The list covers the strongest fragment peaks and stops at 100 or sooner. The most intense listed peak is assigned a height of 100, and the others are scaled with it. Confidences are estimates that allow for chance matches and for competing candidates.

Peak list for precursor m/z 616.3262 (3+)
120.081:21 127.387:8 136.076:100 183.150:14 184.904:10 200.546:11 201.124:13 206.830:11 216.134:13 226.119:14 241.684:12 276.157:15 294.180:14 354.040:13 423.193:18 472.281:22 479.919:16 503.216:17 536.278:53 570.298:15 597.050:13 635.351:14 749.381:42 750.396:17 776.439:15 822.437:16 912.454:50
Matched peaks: 276.157 y2, 423.193 y3, 536.278 y4, 635.351 y5, 749.381 y6, 912.454 y7, 750.396 y12²⁺, 201.124 b2, 822.437 b7, 472.281 y4-CH4SO, 120.081 Imm-F, 136.076 Imm-Y
Ranking:
1) VTFYPTLLYNVLM[+15.9949]EK (very high, 99%)
Theoretical neutral mass: 1845.9587 Da; Mass error: -1.0 ppm; Protein: Phosphatidylglycerophosphatase and protein-tyrosine phosphatase 1 (LOC113504790, A0A7E5WQW4); Residues: 9-23; Precursor neutral mass: 1845.957 Da; Order not shown by the fragments: V1-T2, Y4-L7, E14-K15

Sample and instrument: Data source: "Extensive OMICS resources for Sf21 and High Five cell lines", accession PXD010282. Species listed for the study: Spodoptera frugiperda and Trichoplusia ni. Sample conditions: strain: High Five; material: cells; extract: tryptic peptides, high pH reversed-phase prefractionated; method: MaxQuant Andromeda peak list, HCD FTMS. The digesting enzyme was trypsin. Note that fragments of known charge are reported as if singly charged.